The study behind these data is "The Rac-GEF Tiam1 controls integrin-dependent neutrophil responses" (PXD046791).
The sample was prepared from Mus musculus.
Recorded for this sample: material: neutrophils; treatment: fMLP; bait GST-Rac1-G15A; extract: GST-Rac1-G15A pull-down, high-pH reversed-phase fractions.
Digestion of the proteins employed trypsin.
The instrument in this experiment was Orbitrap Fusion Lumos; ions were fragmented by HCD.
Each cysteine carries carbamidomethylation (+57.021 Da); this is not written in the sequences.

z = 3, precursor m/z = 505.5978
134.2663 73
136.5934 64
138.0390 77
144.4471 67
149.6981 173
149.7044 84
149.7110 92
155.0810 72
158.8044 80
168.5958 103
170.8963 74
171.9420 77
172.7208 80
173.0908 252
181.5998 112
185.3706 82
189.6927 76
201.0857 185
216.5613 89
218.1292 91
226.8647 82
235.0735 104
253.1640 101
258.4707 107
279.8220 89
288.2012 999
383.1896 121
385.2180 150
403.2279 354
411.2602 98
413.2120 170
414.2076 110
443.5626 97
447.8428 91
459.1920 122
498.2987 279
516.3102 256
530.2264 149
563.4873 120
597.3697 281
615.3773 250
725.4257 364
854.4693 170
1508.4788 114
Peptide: unknown
Neutral mass: 1513.772 Da